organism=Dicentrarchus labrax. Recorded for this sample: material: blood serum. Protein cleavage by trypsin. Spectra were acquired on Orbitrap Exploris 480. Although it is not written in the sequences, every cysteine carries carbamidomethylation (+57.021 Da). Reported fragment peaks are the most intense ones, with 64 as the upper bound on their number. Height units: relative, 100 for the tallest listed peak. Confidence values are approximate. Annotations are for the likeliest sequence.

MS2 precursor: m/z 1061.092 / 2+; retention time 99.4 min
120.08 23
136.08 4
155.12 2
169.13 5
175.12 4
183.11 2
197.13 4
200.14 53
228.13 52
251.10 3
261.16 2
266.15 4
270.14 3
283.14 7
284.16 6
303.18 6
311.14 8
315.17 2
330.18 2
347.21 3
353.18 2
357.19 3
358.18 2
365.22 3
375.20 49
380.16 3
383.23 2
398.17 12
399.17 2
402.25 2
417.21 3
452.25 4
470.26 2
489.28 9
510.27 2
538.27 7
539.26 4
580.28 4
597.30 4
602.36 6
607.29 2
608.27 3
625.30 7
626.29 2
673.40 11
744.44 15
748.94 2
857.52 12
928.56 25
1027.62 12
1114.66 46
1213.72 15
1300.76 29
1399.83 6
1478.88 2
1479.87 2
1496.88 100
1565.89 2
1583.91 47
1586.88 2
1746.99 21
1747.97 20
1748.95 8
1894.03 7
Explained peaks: 120.08 is imm(F); 136.08 is imm(Y); 169.13 is internal PV-28; 175.12 is y1; 197.13 is internal PV; 200.14 is a2; 228.13 is b2; 251.10 is internal YS; 261.16 is internal IF; 266.15 is internal SPV-18; 283.14 is internal FY-28; 284.16 is internal SPV; 303.18 is y3; 311.14 is internal FY; 315.17 is internal SVGA; 347.21 is a3; 357.19 is b3-18; 358.18 is b3-17; 375.20 is b3; 380.16 is internal FYS-18; 383.23 is internal PVSV; 398.17 is internal FYS; 402.25 is y4; 470.26 is internal PVSVS; 489.28 is y5; 510.27 is a4; 538.27 is b4; 597.30 is a5; 602.36 is y6; 607.29 is b5-18; 608.27 is b5-17; 625.30 is b5; 673.40 is y7; 744.44 is y8; 748.94 is y16^2; 857.52 is y9; 928.56 is y10; 1027.62 is y11; 1114.66 is y12; 1213.72 is y13; 1300.76 is y14; 1399.83 is y15; 1478.88 is y16-18; 1479.87 is y16-18 isotope; 1496.88 is y16; 1565.89 is y17-18; 1583.91 is y17; 1746.99 is y18; 1894.03 is y19
Potential peptides:
#1 NIFYSPVSVSVALAALSVGAR: 0.99
Chemical formula: C97H157N25O28; Theoretical neutral mass: 2120.1630 Da; Backbone bonds with an ion: 18 of 20; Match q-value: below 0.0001; Source protein: Thyroxine-binding globulin (LOC127375470, A0A8P4KNY5); Residues: 72-92